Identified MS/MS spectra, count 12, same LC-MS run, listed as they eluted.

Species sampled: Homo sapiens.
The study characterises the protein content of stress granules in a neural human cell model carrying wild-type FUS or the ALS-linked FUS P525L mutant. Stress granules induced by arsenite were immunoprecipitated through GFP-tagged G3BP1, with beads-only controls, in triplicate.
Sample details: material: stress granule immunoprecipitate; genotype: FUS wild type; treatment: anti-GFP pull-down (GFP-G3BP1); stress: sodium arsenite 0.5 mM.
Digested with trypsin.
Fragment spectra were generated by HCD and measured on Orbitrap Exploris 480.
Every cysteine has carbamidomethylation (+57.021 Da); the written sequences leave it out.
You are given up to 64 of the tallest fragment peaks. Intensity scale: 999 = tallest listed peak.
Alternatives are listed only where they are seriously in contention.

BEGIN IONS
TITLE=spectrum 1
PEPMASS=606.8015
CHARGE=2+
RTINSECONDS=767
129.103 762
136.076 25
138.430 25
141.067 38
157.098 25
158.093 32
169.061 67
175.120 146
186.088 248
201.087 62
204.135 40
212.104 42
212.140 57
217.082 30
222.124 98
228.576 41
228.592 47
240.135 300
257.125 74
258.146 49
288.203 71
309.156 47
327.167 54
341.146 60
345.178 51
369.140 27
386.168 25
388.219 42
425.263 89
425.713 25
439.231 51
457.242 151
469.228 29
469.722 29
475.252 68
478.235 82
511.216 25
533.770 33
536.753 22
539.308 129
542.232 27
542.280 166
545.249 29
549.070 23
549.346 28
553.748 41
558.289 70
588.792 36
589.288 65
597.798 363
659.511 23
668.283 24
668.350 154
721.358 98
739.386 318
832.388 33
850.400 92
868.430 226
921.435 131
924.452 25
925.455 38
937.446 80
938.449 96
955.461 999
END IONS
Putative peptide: EKSEAENHIR
Conf.: firm
Alternatives: n/a
Precursor mass error: -0.8 ppm
Intensity explained: 54%
Source protein: Centrosomal protein of 128 kDa (CEP128, Q6ZU80)
Residues the ladder does not order: none
Fragment matches:
m/z 158.093: y1-NH3
m/z 175.120: y1
m/z 201.087: int EA
m/z 217.082: int SE
m/z 240.135: b2-H2O
m/z 258.146: b2
m/z 288.203: y2
m/z 327.167: b3-H2O
m/z 345.178: b3
m/z 425.263: y3
m/z 425.713: y7-H2O(2+)
m/z 469.228: y8-H2O(2+)
m/z 469.722: y8-NH3(2+)
m/z 478.235: y8(2+)
m/z 533.770: y9-NH3(2+)
m/z 539.308: y4
m/z 542.280: y9(2+)
m/z 597.798: precursor-H2O(2+)
m/z 668.350: y5
m/z 739.386: y6
m/z 868.430: y7
m/z 937.446: y8-H2O
m/z 955.461: y8

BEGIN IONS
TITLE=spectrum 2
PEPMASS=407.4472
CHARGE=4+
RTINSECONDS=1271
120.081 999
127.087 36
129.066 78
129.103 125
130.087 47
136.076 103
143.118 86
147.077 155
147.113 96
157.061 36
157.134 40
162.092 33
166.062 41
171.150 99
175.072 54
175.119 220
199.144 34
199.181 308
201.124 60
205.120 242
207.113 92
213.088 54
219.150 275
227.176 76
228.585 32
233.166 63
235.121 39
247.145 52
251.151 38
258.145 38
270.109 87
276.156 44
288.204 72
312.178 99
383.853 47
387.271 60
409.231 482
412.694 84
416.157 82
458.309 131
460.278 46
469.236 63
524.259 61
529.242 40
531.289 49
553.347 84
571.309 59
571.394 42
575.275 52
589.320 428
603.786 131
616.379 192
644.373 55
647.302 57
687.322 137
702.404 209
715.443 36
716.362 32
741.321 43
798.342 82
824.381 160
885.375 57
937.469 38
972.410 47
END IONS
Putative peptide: VFSSGPDIHYDPHR
Conf.: firm
Alternatives: n/a
Precursor mass error: +0.6 ppm
Intensity explained: 55%
Source protein: Centrosomal protein of 128 kDa (CEP128, Q6ZU80)
Residues the ladder does not order: V1-F2, P6-D7
Fragment matches:
m/z 120.081: Imm-F
m/z 136.076: Imm-Y
m/z 147.077: int SS-CO
m/z 157.061: int SS-H2O
m/z 175.072: int SS
m/z 175.119: y1
m/z 205.120: y3(2+)
m/z 213.088: int PD
m/z 219.150: a2
m/z 235.121: int PH
m/z 247.145: b2
m/z 251.151: int IH
m/z 270.109: int GPD
m/z 312.178: y2
m/z 383.853: y9(3+)
m/z 409.231: y3
m/z 412.694: y6(2+)
m/z 416.157: int HYD
m/z 469.236: y7(2+)
m/z 524.259: y4
m/z 529.242: int DIHY
m/z 603.786: y10(2+)
m/z 647.302: y11(2+)
m/z 687.322: y5
m/z 741.321: int PDIHYD
m/z 824.381: y6
m/z 937.469: y7

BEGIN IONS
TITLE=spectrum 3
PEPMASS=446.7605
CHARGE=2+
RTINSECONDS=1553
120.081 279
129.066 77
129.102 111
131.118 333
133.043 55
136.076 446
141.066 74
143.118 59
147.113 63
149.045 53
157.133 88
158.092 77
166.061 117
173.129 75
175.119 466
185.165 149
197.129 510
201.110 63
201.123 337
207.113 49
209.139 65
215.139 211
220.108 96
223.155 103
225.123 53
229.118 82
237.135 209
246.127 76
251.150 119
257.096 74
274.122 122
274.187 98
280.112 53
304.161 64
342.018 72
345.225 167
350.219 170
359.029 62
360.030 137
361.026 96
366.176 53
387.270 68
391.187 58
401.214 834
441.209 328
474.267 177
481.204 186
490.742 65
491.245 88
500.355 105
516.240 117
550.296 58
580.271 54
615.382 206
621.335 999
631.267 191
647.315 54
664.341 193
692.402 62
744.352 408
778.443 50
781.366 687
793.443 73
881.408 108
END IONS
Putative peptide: VTDLFIGK
Conf.: good
Alternatives: n/a
Precursor mass error: -0.1 ppm
Intensity explained: 9%
Source protein: Rotatin (RTTN, Q86VV8)
Residues the ladder does not order: D3-G7
Fragment matches:
m/z 120.081: Imm-F
m/z 129.102: y1-H2O
m/z 147.113: y1
m/z 173.129: a2
m/z 201.123: b2
m/z 692.402: y6
m/z 793.443: y7
Another precursor seems to contribute: ELLVHLDDPER, 3+, precursor 445.90. Ions: y1 175.119, y2 304.161, y3 401.214, y4 516.240, y5 631.267, y6 744.352, y7 881.408

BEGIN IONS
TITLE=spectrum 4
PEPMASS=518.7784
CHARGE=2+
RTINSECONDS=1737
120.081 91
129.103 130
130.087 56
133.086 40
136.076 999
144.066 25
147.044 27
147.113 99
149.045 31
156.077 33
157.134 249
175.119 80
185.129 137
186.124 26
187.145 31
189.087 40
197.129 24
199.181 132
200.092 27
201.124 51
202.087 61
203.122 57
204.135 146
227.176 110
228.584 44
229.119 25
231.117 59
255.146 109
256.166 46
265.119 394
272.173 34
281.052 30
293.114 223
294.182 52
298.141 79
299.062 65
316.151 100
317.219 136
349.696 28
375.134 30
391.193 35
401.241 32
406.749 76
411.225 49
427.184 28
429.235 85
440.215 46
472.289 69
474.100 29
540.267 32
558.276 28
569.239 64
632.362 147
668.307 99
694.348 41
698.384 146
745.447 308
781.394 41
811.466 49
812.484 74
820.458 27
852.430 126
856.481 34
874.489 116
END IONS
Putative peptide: ALAIVCDFK
Conf.: firm
Alternatives: n/a
Precursor mass error: -0.1 ppm
Intensity explained: 20%
Source protein: Serine/threonine-protein kinase MRCK alpha (CDC42BPA, Q5VT25)
Residues the ladder does not order: A1-L2, C6-D7
Fragment matches:
m/z 120.081: Imm-F
m/z 129.103: y1-H2O
m/z 130.087: y1-NH3
m/z 147.113: y1
m/z 157.134: a2
m/z 185.129: b2
m/z 256.166: b3
m/z 294.182: y2
m/z 569.239: y4
m/z 668.307: y5
m/z 781.394: y6
m/z 852.430: y7

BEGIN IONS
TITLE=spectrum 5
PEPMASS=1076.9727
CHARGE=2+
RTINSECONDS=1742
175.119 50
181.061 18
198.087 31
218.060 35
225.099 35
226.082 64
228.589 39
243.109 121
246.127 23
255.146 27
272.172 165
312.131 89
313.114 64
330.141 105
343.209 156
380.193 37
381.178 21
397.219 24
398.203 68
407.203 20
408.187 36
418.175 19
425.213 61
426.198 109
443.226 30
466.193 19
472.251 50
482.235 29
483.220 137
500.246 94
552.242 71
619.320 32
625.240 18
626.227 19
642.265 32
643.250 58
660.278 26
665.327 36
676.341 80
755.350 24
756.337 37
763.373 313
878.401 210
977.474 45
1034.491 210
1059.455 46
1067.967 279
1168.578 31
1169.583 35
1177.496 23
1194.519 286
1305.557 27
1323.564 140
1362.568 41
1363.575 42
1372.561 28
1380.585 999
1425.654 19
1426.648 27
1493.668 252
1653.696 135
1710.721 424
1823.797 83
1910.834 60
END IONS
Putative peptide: QNSLGCIGECGVDSGFEAPR
Conf.: firm
Alternatives: n/a
Precursor mass error: -0.2 ppm
Intensity explained: 89%
Source protein: RNA-binding protein MEX3A (MEX3A, A1L020)
Residues the ladder does not order: Q1-N2
Fragment matches:
m/z 175.119: y1
m/z 218.060: int GC
m/z 225.099: b2-H2O
m/z 226.082: b2-NH3
m/z 243.109: b2
m/z 255.146: y2-NH3
m/z 272.172: y2
m/z 312.131: b3-H2O
m/z 313.114: b3-NH3
m/z 330.141: b3
m/z 343.209: y3
m/z 418.175: int SLGC
m/z 425.213: b4-H2O
m/z 426.198: b4-NH3
m/z 443.226: b4
m/z 472.251: y4
m/z 482.235: b5-H2O
m/z 483.220: b5-NH3
m/z 500.246: b5
m/z 619.320: y5
m/z 642.265: b6-H2O
m/z 643.250: b6-NH3
m/z 660.278: b6
m/z 676.341: y6
m/z 755.350: b7-H2O
m/z 756.337: b7-NH3
m/z 763.373: y7
m/z 878.401: y8
m/z 977.474: y9
m/z 1034.491: y10
m/z 1067.967: precursor-H2O(2+)
m/z 1177.496: y11-NH3
m/z 1194.519: y11
m/z 1305.557: y12-H2O
m/z 1323.564: y12
m/z 1362.568: y13-H2O
m/z 1363.575: y13-H2O M+1
m/z 1372.561: b13-H2O
m/z 1380.585: y13
m/z 1493.668: y14
m/z 1653.696: y15
m/z 1710.721: y16
m/z 1823.797: y17
m/z 1910.834: y18

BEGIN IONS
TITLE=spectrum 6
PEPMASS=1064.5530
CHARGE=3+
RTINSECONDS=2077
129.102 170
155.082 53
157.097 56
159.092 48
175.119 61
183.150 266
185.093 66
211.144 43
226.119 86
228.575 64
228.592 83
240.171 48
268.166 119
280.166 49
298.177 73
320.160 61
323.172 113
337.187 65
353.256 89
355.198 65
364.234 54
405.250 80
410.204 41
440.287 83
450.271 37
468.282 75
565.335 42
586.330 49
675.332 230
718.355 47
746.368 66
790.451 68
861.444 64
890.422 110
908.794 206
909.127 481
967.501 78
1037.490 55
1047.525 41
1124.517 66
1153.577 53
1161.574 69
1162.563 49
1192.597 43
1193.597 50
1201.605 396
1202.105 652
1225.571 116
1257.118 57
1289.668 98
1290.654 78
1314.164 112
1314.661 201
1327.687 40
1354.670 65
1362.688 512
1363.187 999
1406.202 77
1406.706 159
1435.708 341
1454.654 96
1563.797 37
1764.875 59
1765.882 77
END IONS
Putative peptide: LGPISPPQPPSVSAWNKPLTSFGSAPSSEGAK
Conf.: good
Alternatives: n/a
Precursor mass error: +2.3 ppm
Intensity explained: 66%
Source protein: Protein PRRC2C (PRRC2C, Q9Y520)
Residues the ladder does not order: L1-P3, P7-Q8, P9-N16, P18-L19, G23-S24, P26-K32
Fragment matches:
m/z 129.102: y1-H2O
m/z 159.092: Imm-W
m/z 240.171: a3
m/z 268.166: b3
m/z 280.166: int PIS-H2O
m/z 298.177: int PIS
m/z 323.172: int PPQ
m/z 355.198: int GPIS
m/z 410.204: int SPPQ
m/z 440.287: a5
m/z 450.271: b5-H2O
m/z 468.282: b5
m/z 565.335: b6
m/z 675.332: y7
m/z 718.355: y15(2+)
m/z 746.368: y8
m/z 790.451: b8
m/z 890.422: y10
m/z 1037.490: y11
m/z 1124.517: y12
m/z 1192.597: y24-H2O(2+)
m/z 1201.605: y24(2+)
m/z 1202.105: y24(2+) M+1
m/z 1225.571: y13
m/z 1257.118: y25-NH3(2+)
m/z 1314.164: y26(2+)
m/z 1314.661: y26(2+) M+1
m/z 1362.688: y27(2+)
m/z 1363.187: y27(2+) M+1
m/z 1406.202: y28(2+)
m/z 1406.706: y28(2+) M+1
m/z 1435.708: y15
m/z 1563.797: y16

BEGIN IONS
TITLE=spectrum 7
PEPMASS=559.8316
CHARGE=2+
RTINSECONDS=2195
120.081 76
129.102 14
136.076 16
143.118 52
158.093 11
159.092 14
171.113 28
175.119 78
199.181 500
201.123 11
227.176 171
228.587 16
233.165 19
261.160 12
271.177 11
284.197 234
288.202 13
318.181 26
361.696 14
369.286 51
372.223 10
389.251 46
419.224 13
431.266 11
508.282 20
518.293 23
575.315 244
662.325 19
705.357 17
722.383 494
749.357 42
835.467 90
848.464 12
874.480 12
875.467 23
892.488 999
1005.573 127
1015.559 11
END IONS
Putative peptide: LLGLFGETLR
Conf.: firm
Alternatives: n/a
Precursor mass error: -0.8 ppm
Intensity explained: 93%
Source protein: Pericentrin (PCNT, O95613)
Residues the ladder does not order: none
Fragment matches:
m/z 120.081: Imm-F
m/z 143.118: int LG-CO
m/z 158.093: y1-NH3
m/z 171.113: int LG
m/z 175.119: y1
m/z 199.181: a2
m/z 227.176: b2
m/z 233.165: int LF-CO
m/z 261.160: int LF
m/z 271.177: y2-NH3
m/z 284.197: b3
m/z 288.202: y2
m/z 318.181: int GLF
m/z 361.696: y6(2+)
m/z 372.223: y3-NH3
m/z 389.251: y3
m/z 431.266: int LGLF
m/z 518.293: y4
m/z 575.315: y5
m/z 705.357: y6-NH3
m/z 722.383: y6
m/z 835.467: y7
m/z 874.480: y8-H2O
m/z 875.467: y8-NH3
m/z 892.488: y8
m/z 1005.573: y9

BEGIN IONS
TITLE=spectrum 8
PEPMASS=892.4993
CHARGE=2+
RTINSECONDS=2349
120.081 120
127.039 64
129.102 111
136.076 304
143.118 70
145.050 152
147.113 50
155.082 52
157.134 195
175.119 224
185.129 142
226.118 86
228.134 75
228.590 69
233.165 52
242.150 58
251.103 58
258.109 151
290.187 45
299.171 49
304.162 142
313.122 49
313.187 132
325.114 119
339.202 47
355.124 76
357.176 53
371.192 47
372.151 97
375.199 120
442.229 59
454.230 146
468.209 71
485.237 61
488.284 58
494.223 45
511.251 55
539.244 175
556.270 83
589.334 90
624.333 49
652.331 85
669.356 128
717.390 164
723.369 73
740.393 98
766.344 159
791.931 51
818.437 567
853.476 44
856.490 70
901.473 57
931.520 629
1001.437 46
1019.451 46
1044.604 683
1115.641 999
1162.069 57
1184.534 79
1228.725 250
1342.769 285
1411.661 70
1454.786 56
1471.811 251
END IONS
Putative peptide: ALQENLALLTQTLAER
Conf.: firm
Alternatives: n/a
Precursor mass error: +0.0 ppm
Intensity explained: 72%
Source protein: Centrosome-associated protein CEP250 (CEP250, Q9BV73)
Residues the ladder does not order: A1-L2
Fragment matches:
m/z 157.134: a2
m/z 175.119: y1
m/z 185.129: b2
m/z 228.134: int NL
m/z 242.150: int LQ
m/z 258.109: int QE
m/z 299.171: int NLA
m/z 304.162: y2
m/z 313.187: b3
m/z 357.176: int ENL
m/z 371.192: int LQE
m/z 372.151: int QEN
m/z 375.199: y3
m/z 442.229: b4
m/z 485.237: int LQEN
m/z 488.284: y4
m/z 539.244: b5-NH3
m/z 556.270: b5
m/z 589.334: y5
m/z 652.331: b6-NH3
m/z 669.356: b6
m/z 717.390: y6
m/z 723.369: b7-NH3
m/z 740.393: b7
m/z 791.931: y14-NH3(2+)
m/z 818.437: y7
m/z 853.476: b8
m/z 931.520: y8
m/z 1044.604: y9
m/z 1115.641: y10
m/z 1228.725: y11
m/z 1342.769: y12
m/z 1454.786: y13-NH3
m/z 1471.811: y13

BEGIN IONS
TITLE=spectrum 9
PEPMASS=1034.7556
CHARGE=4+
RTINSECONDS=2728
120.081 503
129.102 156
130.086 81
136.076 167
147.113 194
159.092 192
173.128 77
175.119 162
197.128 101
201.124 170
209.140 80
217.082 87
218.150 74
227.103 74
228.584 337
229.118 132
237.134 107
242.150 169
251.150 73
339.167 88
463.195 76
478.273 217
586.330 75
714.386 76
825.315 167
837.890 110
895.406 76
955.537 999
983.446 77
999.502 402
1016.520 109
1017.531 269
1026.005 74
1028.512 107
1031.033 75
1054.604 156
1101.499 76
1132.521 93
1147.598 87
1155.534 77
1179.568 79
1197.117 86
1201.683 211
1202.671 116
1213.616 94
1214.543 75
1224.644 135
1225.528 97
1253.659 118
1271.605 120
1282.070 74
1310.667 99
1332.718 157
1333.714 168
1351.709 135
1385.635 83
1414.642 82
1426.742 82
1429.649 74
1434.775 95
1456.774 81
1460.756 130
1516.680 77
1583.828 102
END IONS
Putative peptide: EGPDGCNIFIYHLPQEFTDSEILQMFVPFGHVISAK
Conf.: good
Alternatives: n/a
Precursor mass error: +1.8 ppm
Intensity explained: 51%
Source protein: CUGBP Elav-like family member 3 (CELF3, Q5SZQ8)
Residues the ladder does not order: E1-L13, P14-E21, P28-S34
Fragment matches:
m/z 120.081: Imm-F
m/z 129.102: y1-H2O
m/z 130.086: y1-NH3
m/z 136.076: Imm-Y
m/z 147.113: y1
m/z 197.128: int VP
m/z 201.124: y2-NH3
m/z 209.140: int HV-CO
m/z 217.082: int TD
m/z 218.150: y2
m/z 237.134: int HV
m/z 242.150: int LQ
m/z 251.150: int HL
m/z 478.273: y9(2+)
m/z 825.315: b8-H2O
m/z 955.537: y9
m/z 1054.604: y10
m/z 1201.683: y11
m/z 1225.528: b21(2+)
m/z 1282.070: b22(2+)
m/z 1310.667: y23(2+)
m/z 1332.718: y12
m/z 1333.714: y12 M+1
m/z 1426.742: y25-H2O(2+)
m/z 1460.756: y13
m/z 1516.680: b13

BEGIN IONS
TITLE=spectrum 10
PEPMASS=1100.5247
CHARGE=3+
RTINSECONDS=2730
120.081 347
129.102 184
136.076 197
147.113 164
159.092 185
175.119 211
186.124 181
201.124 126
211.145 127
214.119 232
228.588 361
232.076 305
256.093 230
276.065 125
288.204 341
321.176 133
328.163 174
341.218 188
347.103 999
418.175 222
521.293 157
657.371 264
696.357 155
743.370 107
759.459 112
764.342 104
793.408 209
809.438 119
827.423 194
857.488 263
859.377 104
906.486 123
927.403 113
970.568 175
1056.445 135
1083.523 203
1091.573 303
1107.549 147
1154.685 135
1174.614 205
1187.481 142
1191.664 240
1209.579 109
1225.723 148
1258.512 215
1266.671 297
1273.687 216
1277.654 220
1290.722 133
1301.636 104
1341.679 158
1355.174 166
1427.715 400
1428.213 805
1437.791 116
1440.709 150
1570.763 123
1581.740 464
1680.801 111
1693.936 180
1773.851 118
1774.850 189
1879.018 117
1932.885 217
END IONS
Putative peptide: ACDVPEELNILIHDVPLLAMEYCSGGDLR
Conf.: good
Alternatives: n/a
Precursor mass error: -4.5 ppm
Intensity explained: 38%
Source protein: Inhibitor of nuclear factor kappa-B kinase subunit alpha (CHUK, O15111)
Residues the ladder does not order: A1-C2, P5-I12, H13-D14, P16-L18, C23-D27
Fragment matches:
m/z 136.076: Imm-Y
m/z 175.119: y1
m/z 232.076: b2
m/z 288.204: y2
m/z 341.218: int LNI
m/z 347.103: b3
m/z 696.357: int PEELNI
m/z 764.342: y7
m/z 927.403: y8
m/z 1056.445: y9
m/z 1187.481: y10
m/z 1258.512: y11
m/z 1427.715: y25(2+)
m/z 1428.213: y25(2+) M+1
m/z 1581.740: y14
m/z 1680.801: y15
m/z 1932.885: y17

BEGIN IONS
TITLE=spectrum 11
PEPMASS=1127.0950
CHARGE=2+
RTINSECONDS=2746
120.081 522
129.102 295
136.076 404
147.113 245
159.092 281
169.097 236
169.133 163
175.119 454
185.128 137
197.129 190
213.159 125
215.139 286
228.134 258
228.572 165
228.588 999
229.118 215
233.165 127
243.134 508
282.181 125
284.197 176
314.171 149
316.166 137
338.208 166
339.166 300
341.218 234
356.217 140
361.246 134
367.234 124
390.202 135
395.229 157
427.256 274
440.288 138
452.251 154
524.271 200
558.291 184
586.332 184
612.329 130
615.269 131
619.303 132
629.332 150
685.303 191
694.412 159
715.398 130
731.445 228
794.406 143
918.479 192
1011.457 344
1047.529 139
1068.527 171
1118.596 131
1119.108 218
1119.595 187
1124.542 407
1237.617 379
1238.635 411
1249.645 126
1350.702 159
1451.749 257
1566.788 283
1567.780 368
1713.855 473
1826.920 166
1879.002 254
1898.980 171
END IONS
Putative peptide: ELIALFDTLLLNFMEVTDR
Conf.: firm
Alternatives: n/a
Precursor mass error: -0.4 ppm
Intensity explained: 38%
Source protein: Rotatin (RTTN, Q86VV8)
Residues the ladder does not order: E1-L2, N12-M14, E15-D18
Fragment matches:
m/z 120.081: Imm-F
m/z 175.119: y1
m/z 215.139: a2
m/z 243.134: b2
m/z 338.208: b3-H2O
m/z 341.218: int LLN
m/z 356.217: b3
m/z 427.256: b4
m/z 619.303: y5
m/z 1011.457: y8
m/z 1118.596: precursor-NH3(2+)
m/z 1124.542: y9
m/z 1237.617: y10
m/z 1350.702: y11
m/z 1451.749: y12
m/z 1566.788: y13
m/z 1567.780: y13 M+1
m/z 1713.855: y14
m/z 1826.920: y15

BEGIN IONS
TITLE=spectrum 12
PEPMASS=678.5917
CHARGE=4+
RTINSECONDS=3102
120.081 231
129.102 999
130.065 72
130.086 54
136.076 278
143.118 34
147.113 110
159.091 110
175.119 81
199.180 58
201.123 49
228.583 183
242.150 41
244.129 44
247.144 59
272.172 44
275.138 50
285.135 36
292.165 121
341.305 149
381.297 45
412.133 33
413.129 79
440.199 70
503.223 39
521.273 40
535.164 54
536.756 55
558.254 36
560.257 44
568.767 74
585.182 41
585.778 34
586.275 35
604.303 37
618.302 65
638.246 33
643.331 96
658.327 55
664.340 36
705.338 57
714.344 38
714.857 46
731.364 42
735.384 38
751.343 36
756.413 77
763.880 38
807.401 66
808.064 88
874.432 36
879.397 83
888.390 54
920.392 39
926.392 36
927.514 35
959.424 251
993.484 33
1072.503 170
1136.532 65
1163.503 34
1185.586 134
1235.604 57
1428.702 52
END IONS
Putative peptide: YKPNSSHDIQLSGVLIADDHCTIK
Conf.: good
Alternatives: n/a
Precursor mass error: -0.3 ppm
Intensity explained: 52%
Source protein: Kinesin-like protein KIF14 (KIF14, Q15058)
Residues the ladder does not order: Y1-K2, P3-Q10, S12-G13, C21-I23
Fragment matches:
m/z 129.102: y1-H2O
m/z 130.086: y1-NH3
m/z 136.076: Imm-Y
m/z 147.113: y1
m/z 244.129: int SGV
m/z 275.138: b2-NH3
m/z 292.165: b2
m/z 521.273: y4
m/z 536.756: y9(2+)
m/z 585.778: b10(2+)
m/z 586.275: b10(2+) M+1
m/z 638.246: int PNSSHD
m/z 658.327: y5
m/z 705.338: b13-H2O(2+)
m/z 714.344: b13(2+)
m/z 714.857: y13(2+)
m/z 763.880: b14(2+)
m/z 807.401: y22(3+)
m/z 888.390: y7
m/z 959.424: y8
m/z 1072.503: y9
m/z 1185.586: y10
m/z 1428.702: y13